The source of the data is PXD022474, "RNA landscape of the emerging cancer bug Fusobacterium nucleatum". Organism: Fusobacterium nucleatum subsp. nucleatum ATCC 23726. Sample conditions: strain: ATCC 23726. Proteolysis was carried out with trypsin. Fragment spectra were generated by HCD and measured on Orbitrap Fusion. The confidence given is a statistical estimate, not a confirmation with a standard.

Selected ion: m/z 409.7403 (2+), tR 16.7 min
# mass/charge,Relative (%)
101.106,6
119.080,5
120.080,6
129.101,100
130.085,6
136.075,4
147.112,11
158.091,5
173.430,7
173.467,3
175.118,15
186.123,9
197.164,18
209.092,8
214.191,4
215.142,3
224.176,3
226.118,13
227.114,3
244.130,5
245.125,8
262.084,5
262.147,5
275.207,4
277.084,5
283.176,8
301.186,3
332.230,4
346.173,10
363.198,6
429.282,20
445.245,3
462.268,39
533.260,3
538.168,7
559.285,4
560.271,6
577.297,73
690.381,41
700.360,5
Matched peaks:
175.118 y1 +R
262.147 y2 +S
363.198 y3 +T
462.268 y4 +V
577.297 y5 +D
690.381 y6 +I
158.091 y1-NH3
245.125 y2-NH3
346.173 y3-NH3
445.245 y4-NH3
559.285 y5-H2O
560.271 y5-NH3
224.176 b2-H2O
101.106 a1
214.191 a2
ID: KIDVTSR - 0.99
PTMs: none | Molecular formula: C34H63N11O12 | Monoisotopic mass: 817.4658 Da | Explained intensity: 46% | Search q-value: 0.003 | Source protein: Major outer membrane protein (HMPREF0397_1003, D5RCR8) | Taxon: Fusobacterium nucleatum | Precursor neutral mass: 817.466 Da | Peptide ends: one end was not made by the enzyme | Order not fixed by the main ion series: none